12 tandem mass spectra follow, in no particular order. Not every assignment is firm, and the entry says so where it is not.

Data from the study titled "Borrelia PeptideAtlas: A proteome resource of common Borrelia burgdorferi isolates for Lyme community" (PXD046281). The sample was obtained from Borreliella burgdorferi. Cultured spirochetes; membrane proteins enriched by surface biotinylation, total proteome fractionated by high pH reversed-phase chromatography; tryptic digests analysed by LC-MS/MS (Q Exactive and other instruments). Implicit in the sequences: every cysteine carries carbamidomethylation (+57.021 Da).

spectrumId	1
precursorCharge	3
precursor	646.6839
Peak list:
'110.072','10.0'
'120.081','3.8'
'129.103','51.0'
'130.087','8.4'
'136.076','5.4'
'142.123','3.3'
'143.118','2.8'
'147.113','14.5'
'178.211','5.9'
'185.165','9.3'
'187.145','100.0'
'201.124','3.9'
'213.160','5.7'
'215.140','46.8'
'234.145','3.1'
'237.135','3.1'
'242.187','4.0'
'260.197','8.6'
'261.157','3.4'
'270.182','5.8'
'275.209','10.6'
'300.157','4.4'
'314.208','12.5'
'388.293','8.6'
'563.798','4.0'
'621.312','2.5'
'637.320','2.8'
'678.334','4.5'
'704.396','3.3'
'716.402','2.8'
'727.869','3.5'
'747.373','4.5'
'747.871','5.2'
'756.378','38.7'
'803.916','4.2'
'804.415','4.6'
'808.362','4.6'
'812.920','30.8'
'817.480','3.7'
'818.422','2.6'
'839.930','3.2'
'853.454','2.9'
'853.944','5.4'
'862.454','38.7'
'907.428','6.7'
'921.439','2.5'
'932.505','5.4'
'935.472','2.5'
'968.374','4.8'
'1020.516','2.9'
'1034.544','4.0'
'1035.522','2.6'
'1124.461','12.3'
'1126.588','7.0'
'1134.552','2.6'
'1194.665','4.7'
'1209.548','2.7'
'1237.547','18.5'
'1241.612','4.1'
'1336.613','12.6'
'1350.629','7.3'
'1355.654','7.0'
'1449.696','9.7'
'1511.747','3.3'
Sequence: no confident match

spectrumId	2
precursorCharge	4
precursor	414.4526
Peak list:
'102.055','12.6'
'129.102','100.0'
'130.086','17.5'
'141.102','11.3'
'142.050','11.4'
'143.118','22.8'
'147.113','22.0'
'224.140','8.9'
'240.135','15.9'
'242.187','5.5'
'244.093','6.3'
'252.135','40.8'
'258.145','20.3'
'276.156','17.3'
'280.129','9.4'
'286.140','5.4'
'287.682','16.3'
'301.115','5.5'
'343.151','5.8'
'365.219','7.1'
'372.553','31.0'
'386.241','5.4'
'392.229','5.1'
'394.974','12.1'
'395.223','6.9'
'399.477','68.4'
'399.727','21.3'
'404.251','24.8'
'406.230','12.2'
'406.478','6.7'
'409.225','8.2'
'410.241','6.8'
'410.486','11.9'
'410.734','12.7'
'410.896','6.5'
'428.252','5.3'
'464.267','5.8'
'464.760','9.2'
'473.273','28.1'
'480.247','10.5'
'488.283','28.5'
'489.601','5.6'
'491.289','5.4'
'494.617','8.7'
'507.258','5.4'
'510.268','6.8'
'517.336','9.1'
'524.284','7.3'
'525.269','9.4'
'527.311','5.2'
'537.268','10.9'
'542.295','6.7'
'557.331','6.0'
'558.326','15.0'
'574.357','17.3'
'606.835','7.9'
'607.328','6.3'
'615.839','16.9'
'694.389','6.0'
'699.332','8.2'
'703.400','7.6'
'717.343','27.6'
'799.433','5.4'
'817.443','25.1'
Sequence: unassigned

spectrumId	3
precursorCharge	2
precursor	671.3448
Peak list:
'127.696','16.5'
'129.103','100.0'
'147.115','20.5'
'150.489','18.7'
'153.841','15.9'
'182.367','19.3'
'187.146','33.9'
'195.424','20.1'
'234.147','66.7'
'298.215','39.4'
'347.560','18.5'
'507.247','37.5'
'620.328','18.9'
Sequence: not identified

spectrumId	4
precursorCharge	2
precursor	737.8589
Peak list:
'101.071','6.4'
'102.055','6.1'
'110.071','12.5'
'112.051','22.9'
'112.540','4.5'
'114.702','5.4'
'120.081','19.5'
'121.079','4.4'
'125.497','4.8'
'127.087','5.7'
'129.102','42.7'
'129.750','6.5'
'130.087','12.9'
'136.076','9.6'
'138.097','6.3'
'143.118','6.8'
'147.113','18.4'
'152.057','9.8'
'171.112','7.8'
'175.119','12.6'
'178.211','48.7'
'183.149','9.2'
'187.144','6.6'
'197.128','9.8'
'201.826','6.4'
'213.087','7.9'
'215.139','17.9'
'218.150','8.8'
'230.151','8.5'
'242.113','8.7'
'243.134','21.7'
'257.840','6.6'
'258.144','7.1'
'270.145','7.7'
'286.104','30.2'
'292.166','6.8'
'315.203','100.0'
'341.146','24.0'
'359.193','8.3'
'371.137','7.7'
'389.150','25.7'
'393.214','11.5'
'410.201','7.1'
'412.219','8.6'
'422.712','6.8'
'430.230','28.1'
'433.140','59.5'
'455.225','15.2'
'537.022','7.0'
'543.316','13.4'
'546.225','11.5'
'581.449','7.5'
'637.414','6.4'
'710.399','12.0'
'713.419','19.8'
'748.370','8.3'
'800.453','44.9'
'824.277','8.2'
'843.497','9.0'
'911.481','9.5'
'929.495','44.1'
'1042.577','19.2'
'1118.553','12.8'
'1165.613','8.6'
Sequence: unidentified

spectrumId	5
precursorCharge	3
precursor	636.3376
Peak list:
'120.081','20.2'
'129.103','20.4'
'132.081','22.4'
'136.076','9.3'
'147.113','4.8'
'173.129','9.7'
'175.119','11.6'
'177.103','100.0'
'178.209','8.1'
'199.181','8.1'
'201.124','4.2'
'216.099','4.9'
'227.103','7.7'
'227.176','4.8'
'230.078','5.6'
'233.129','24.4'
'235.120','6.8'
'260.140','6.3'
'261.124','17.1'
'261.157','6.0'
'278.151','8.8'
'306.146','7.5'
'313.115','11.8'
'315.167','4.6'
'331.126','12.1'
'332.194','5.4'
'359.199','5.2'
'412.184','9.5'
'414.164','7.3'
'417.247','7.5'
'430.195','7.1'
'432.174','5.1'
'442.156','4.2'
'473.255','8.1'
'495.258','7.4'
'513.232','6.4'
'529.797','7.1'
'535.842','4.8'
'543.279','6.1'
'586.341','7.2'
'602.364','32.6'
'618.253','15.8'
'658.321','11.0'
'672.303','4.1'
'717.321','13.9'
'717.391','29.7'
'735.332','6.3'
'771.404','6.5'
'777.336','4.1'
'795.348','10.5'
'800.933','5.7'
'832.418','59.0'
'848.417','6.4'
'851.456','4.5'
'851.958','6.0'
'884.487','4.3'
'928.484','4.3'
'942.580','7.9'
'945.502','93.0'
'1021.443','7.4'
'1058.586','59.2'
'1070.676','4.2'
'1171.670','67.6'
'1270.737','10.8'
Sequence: none found

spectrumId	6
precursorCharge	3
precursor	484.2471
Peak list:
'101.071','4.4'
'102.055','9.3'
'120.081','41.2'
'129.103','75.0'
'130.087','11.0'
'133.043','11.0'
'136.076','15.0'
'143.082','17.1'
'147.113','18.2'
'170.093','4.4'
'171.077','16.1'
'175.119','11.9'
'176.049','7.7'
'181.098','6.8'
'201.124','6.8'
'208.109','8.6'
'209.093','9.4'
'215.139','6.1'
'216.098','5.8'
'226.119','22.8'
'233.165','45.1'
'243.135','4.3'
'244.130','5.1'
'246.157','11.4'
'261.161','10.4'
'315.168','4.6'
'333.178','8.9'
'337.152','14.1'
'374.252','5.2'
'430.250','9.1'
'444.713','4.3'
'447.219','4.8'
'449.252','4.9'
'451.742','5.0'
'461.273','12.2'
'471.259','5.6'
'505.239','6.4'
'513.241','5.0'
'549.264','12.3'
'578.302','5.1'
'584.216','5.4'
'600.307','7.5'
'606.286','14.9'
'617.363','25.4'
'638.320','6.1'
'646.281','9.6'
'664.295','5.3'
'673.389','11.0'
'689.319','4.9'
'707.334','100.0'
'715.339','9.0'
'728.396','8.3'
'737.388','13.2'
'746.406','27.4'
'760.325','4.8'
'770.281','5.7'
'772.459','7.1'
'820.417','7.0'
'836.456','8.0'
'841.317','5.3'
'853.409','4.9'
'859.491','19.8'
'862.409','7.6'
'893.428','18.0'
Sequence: not identified

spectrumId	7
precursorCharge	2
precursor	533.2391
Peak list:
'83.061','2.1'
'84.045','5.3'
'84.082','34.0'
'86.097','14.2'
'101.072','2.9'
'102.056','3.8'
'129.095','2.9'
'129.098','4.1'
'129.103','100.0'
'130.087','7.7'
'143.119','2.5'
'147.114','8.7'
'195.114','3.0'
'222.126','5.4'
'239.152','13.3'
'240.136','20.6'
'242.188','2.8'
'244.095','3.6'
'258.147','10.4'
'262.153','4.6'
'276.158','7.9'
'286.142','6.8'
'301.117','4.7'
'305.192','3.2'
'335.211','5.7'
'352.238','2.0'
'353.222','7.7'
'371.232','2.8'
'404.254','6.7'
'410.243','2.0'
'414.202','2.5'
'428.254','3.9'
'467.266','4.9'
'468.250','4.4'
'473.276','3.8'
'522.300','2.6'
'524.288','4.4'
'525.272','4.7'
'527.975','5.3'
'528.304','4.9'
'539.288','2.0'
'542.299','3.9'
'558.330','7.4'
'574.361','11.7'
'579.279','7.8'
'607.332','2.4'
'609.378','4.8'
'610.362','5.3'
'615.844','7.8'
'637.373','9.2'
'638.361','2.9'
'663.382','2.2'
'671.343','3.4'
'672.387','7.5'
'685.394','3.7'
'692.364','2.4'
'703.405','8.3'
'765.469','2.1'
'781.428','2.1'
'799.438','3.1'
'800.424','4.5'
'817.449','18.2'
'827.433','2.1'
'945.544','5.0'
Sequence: unidentified

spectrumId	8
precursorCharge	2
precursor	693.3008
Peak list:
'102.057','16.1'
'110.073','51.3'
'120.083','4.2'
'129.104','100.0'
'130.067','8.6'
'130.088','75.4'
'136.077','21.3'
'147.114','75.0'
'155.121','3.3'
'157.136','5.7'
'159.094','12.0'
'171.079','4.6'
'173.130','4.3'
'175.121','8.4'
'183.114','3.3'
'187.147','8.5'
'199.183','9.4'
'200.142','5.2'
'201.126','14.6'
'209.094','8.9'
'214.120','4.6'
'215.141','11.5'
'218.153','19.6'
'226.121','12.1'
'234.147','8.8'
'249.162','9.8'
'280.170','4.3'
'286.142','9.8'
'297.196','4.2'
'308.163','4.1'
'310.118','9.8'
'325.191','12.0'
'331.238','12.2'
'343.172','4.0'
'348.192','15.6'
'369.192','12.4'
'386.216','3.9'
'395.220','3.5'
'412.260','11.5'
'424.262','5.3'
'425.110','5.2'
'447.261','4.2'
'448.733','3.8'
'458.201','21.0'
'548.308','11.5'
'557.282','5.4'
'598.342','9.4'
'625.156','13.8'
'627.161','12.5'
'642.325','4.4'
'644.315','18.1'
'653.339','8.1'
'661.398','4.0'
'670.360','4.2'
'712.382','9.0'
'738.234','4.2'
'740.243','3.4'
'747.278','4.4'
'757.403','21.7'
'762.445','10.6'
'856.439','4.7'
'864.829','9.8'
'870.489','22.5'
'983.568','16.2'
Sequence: unassigned

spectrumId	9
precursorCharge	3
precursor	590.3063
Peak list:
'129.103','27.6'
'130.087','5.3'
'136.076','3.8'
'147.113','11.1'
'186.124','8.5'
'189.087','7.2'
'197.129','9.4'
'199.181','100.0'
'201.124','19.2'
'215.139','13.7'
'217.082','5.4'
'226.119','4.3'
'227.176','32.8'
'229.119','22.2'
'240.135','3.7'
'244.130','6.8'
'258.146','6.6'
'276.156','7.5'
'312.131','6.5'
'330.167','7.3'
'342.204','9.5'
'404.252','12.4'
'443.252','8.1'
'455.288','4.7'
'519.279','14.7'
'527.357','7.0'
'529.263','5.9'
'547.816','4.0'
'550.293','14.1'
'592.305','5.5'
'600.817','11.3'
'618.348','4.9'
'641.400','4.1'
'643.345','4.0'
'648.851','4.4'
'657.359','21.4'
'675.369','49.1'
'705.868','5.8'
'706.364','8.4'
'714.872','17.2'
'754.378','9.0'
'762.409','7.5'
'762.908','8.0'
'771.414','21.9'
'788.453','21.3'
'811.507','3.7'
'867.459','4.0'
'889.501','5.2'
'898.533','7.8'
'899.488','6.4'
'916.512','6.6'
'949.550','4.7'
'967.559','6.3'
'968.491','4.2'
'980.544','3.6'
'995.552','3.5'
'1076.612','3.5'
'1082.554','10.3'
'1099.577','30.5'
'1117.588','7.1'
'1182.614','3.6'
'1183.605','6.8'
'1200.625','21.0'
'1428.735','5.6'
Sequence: unknown

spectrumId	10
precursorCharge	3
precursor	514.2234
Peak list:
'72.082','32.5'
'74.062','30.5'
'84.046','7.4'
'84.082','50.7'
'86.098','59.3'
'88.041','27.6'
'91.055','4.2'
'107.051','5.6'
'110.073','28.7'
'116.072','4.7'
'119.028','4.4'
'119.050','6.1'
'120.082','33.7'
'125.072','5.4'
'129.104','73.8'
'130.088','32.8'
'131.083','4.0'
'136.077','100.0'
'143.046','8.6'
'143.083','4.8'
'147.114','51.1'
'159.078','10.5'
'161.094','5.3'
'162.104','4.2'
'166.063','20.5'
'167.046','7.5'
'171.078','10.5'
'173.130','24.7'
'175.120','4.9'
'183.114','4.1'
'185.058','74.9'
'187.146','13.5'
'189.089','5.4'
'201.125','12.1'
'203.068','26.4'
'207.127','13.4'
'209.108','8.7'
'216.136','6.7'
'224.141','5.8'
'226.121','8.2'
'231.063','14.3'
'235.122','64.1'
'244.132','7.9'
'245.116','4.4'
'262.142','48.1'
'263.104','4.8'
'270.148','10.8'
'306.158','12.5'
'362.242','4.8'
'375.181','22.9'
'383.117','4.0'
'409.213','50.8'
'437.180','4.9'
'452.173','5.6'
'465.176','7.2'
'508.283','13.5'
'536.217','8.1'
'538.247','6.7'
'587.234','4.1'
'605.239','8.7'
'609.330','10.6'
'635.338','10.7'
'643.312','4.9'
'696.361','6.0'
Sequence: unidentified

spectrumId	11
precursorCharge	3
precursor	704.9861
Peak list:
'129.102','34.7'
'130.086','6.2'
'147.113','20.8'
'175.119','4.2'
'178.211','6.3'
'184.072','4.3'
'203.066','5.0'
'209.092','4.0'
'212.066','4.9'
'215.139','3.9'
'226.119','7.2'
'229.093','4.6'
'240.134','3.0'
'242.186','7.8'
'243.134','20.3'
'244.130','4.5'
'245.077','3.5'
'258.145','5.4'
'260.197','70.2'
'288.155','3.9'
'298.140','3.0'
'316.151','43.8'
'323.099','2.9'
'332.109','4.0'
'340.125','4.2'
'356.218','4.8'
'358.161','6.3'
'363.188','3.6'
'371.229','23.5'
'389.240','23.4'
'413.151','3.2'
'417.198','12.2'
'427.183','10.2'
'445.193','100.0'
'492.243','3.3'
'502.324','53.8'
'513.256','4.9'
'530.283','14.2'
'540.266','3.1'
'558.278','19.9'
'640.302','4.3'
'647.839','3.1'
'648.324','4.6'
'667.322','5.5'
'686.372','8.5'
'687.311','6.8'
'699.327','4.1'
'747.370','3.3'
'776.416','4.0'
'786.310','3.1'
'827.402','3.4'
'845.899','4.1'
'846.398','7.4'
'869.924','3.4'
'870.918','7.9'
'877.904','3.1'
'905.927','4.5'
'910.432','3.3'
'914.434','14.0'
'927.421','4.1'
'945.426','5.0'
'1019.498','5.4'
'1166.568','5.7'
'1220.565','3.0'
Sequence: unidentified

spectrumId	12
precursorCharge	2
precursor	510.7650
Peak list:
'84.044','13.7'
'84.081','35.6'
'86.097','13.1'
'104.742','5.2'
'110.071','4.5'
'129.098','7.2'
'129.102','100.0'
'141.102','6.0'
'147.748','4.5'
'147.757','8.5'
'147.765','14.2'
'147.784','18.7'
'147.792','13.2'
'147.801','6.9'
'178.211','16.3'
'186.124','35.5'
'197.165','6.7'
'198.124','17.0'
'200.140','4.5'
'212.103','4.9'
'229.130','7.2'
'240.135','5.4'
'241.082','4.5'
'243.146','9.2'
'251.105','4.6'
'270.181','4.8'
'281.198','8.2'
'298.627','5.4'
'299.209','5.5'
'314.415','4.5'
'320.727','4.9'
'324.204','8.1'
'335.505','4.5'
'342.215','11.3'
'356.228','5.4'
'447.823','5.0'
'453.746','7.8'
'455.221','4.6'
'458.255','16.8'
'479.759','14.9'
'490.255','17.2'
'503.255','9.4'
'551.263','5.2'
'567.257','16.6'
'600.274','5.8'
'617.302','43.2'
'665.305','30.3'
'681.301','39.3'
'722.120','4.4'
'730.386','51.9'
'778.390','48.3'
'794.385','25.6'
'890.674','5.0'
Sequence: not identified